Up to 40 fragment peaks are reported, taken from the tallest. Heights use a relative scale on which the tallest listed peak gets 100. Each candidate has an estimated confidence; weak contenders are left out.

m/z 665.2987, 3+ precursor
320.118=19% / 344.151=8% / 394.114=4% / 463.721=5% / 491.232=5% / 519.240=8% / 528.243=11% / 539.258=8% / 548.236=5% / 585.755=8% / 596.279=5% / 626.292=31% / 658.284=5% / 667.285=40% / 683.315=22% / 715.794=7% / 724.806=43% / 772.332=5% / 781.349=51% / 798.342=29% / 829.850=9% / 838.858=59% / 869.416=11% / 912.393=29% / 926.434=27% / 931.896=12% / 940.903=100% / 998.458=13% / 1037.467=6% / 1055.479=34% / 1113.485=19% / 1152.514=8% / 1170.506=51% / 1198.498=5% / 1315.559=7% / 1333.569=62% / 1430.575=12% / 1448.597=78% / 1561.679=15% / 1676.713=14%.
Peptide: IGFDLDYDEKD[Carbamidomethyl]SSYNR (0.65)
Observed mass: 1992.874 Da
Identified fragments: 940.903 = y15²⁺, 1448.597 = y11, 1333.569 = y10, 838.858 = y13²⁺, 1170.506 = y9, 781.349 = y12²⁺, 724.806 = y11²⁺, 667.285 = y10²⁺, 1055.479 = y8, 626.292 = y5, 798.342 = y6, 912.393 = y14²⁺, 926.434 = y7, 1561.679 = y12, 1676.713 = y13, 931.896 = y15-H2O²⁺, 1430.575 = y11-H2O, 528.243 = y8²⁺, 829.850 = y13-H2O²⁺, 539.258 = y4, 519.240 = y8-H2O²⁺, 585.755 = y9²⁺, 715.794 = y11-H2O²⁺, 1315.559 = y10-H2O, 1037.467 = y8-H2O, 772.332 = y12-H2O²⁺, 463.721 = y7²⁺, 658.284 = y10-H2O²⁺

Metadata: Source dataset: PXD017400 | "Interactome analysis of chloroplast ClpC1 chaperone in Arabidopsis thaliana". Material from Arabidopsis thaliana was analysed. The sample: material: rosette leaf, StrepTactin affinity eluate. Digested with trypsin. Data were collected on Q Exactive.